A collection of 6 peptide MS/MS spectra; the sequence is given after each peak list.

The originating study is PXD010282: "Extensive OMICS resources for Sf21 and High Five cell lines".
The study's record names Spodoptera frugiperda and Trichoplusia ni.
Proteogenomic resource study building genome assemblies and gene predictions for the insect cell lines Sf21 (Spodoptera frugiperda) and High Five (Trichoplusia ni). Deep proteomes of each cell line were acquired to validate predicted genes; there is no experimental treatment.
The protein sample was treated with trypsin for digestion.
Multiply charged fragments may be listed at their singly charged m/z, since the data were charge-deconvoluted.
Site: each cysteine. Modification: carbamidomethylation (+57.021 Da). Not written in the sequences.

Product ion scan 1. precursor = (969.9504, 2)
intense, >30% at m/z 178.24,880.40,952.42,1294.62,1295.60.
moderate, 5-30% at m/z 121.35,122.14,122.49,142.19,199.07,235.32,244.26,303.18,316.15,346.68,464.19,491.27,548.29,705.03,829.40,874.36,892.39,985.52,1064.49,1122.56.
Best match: ESVETVTESDNSIGSWAK, probability 0.90
Modifications: none | Backbone bonds with an ion: 5 of 17 | Species: Trichoplusia ni | Precursor neutral mass: 1937.886 Da | Order taken from the database: E1-V3, E4-V6, T7-E8, S9-I13, S15-K18
Peak annotations: b2-H2O 199.07 | b3 316.15 | y4 491.27 | y5 548.29 | y10 1064.49 | y12 1294.62

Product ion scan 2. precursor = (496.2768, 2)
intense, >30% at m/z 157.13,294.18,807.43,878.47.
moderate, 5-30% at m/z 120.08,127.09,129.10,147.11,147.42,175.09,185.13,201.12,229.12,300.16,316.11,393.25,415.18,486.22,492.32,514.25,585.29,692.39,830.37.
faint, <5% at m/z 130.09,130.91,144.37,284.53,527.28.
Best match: IADAEVVFK, probability 0.99
Modifications: none | Backbone bonds with an ion: 7 of 8 | Species: Trichoplusia ni | Precursor neutral mass: 990.539 Da | Order taken from the database: A4-E5
Peak annotations: immonium F 120.08 | y1-H2O 129.10 | y1-NH3 130.09 | y1 147.11 | a2 157.13 | b2 185.13 | internal-EV-CO 201.12 | internal-EV 229.12 | y2 294.18 | b3 300.16 | internal-DAE 316.11 | y3 393.25 | internal-DAEV 415.18 | y4 492.32 | y6 692.39 | y7 807.43 | y8 878.47

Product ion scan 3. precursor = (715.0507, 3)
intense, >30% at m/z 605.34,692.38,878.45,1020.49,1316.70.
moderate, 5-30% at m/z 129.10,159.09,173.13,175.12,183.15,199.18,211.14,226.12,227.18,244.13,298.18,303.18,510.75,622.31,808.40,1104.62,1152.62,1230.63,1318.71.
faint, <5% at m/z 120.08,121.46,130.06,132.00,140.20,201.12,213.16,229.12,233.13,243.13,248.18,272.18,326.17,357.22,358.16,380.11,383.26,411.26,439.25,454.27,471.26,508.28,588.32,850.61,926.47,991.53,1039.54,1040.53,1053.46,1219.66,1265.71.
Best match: ILEDLDKPDLLWSPYGLR, probability 0.99
Modifications: none | Backbone bonds with an ion: 10 of 17 | Species: Trichoplusia ni | Precursor neutral mass: 2142.130 Da | Order taken from the database: E3-K7, Y15-L17
Peak annotations: immonium W 159.09 | y1 175.12 | a2 199.18 | internal-DL-CO 201.12 | b2 227.18 | internal-DL 229.12 | internal-LE 243.13 | internal-DK 244.13 | y5^2 303.18 | internal-PDL 326.17 | internal-LED 358.16 | internal-PDLL 439.25 | internal-LDKP 454.27 | y4 508.28 | y5-NH3 588.32 | y5 605.34 | y6 692.38 | y7 878.45 | y8 991.53 | b9 1039.54 | y9 1104.62 | b10 1152.62 | y10 1219.66 | b11 1265.71 | y11 1316.70

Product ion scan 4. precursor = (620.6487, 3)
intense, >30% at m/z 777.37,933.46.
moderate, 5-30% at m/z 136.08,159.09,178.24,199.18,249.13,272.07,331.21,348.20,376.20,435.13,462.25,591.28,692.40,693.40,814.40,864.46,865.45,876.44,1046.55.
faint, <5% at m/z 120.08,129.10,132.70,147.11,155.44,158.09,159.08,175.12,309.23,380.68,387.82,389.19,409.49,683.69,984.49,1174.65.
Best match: LISAGEDGALGVWEMGVR, probability 0.90
Modifications: none | Backbone bonds with an ion: 8 of 17 | Precursor neutral mass: 1858.924 Da | Order taken from the database: L1-A9, G16-V17
Peak annotations: y1-NH3 158.09 | internal-SA 159.08 | immonium W 159.09 | y1 175.12 | a2 199.18 | y3 331.21 | y6-NH3^2 380.68 | y6^2 389.19 | y4 462.25 | y5 591.28 | y6 777.37 | b9 814.40 | y7 876.44 | y8 933.46 | b11 984.49 | y9 1046.55

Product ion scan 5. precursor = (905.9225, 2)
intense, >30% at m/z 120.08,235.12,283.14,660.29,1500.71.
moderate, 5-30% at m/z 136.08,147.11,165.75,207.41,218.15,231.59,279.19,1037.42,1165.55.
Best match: FYPHTHNMDGFFVAK, probability 0.90
Modifications: none | Backbone bonds with an ion: 4 of 14 | Species: Trichoplusia ni | Precursor neutral mass: 1809.830 Da | Order taken from the database: F1-Y2, P3-T5, H6-V13
Peak annotations: immonium F 120.08 | immonium Y 136.08 | y1 147.11 | y2 218.15 | internal-PH 235.12 | a2 283.14 | y10 1165.55 | y13 1500.71

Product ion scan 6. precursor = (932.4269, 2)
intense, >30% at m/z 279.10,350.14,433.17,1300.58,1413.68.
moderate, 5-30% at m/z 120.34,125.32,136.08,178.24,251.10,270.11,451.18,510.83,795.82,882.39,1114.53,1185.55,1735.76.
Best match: YDATIDAAEEHEMLQK, probability 0.90
Modifications: none | Backbone bonds with an ion: 6 of 15 | Species: Trichoplusia ni | Precursor neutral mass: 1862.839 Da | Order taken from the database: Y1-D2, A8-K16
Peak annotations: immonium Y 136.08 | a2 251.10 | b2 279.10 | b3 350.14 | b4-H2O 433.17 | b4 451.18 | y9 1114.53 | y10 1185.55 | y11 1300.58 | y12 1413.68